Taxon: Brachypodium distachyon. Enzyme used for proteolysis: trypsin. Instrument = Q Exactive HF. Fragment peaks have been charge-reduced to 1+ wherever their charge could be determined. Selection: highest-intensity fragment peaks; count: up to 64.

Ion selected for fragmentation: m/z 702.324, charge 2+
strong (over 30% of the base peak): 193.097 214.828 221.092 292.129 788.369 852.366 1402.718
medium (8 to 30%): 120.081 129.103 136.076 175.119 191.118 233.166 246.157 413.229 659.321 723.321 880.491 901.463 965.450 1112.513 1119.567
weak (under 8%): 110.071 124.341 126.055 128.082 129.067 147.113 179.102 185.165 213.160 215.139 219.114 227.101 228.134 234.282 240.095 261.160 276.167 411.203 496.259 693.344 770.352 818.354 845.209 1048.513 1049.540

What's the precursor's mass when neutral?
The value is 1402.633 Da, the product of (m/z − 1.00728) and 2.

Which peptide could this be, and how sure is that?
GYAFIEYM[+15.9949]HTR
Conf.: secure

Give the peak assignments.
[(175.119, "y1"), (276.167, "y2"), (413.229, "y3"), (723.321, "y5"), (852.366, "y6"), (965.450, "y7"), (1112.513, "y8"), (221.092, "b2"), (292.129, "b3"), (496.259, "y4-CH4SO"), (659.321, "y5-CH4SO"), (788.369, "y6-CH4SO"), (193.097, "a2"), (191.118, "int(AF-CO)"), (219.114, "int(AF)"), (233.166, "int(FI-CO)"), (261.160, "int(FI)"), (110.071, "imm. H"), (120.081, "imm. F"), (136.076, "imm. Y")]

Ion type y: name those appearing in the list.
y1, y2, y3, y5, y6, y7 and y8.